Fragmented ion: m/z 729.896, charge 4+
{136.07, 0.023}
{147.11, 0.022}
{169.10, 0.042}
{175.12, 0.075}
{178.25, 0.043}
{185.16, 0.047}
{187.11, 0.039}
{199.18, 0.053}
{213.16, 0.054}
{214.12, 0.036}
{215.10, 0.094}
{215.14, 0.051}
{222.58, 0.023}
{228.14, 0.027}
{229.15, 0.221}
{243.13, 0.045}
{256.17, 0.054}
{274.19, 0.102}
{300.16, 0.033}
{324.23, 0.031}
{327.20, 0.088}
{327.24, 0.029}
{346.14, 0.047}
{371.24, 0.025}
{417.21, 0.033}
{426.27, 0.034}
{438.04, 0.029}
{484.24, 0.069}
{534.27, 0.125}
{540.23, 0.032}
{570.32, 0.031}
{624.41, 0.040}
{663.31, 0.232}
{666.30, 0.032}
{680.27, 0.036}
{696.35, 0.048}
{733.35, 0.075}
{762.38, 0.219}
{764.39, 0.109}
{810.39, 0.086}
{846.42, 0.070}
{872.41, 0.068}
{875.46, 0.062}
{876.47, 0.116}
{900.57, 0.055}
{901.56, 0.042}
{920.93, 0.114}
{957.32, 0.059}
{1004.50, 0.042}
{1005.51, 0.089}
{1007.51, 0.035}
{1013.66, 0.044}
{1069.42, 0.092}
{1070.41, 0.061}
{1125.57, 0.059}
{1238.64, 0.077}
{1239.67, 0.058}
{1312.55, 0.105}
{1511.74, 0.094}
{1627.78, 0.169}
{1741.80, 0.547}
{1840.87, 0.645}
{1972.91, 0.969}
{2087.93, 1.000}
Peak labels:
136.07: imm. Y
147.11: y1
185.16: a2
213.16: b2
327.20: b3
426.27: b4
696.35: y6
810.39: y7
1007.51: y9-NH3
1125.57: y10
1238.64: b12
Candidates:
* LVNVPALSDVETINNVLTTLNADVTYK	90%
Explained intensity: 8% | Source protein: UDP-N-acetylglucosamine 1-carboxyvinyltransferase 1 (murA1, Q931H5) | Order not fixed by the main ion series: L1-V2, P5-T12, I13-L17, T18-L20, A22-Y26

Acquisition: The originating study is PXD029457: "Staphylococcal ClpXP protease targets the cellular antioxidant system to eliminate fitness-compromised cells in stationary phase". The specimen is from Staphylococcus aureus. Proteins were cut into peptides with trypsin. Measurements were performed with Orbitrap Fusion Lumos as the instrument.